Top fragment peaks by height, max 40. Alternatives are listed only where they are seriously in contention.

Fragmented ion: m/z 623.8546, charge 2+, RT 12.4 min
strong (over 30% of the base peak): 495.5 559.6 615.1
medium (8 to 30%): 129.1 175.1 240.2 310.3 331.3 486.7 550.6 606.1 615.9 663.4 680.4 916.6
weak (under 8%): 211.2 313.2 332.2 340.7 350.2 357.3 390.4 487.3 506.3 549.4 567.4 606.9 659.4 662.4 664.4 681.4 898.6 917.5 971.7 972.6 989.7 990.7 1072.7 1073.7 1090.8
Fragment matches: 175.1 y1 | 240.2 b2-H2O | 313.2 y2-H2O | 331.3 y2 | 340.7 y5^2+ | 390.4 y6^2+ | 495.5 y8^2+ | 549.4 b5-H2O | 550.6 y9-H2O^2+ | 559.6 y9^2+ | 567.4 b5 | 615.1 prec-H2O^2+ | 662.4 y5-H2O | 663.4 y5-NH3 | 680.4 y5 | 681.4 y5 isotope | 898.6 b8-H2O | 916.6 b8 | 917.5 b8 isotope | 971.7 y8-H2O | 972.6 y8-NH3 | 989.7 y8 | 990.7 y8 isotope | 1072.7 b9 | 1073.7 b9 isotope
Suggested sequence: EKPLVPHDRR (confidence 99%)
Molecular formula: C54H91N19O15 | Monoisotopic mass: 1245.6942 Da | Precursor error: +0.4 ppm | Matched intensity: 81% | Bonds covered: 6 of 9 | Protein: Transmembrane protein (TGME49_311230, A0A125YPQ0) | Protein positions: 4174-4183 | Species: Toxoplasma gondii | Observed mass: 1245.695 Da

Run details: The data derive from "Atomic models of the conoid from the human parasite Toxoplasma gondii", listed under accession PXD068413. Taxonomy: Toxoplasma gondii. The peptides result from digestion with trypsin. Instrument of acquisition: Orbitrap Eclipse. Low-resolution MS/MS; allow 0.5 m/z on fragment masses.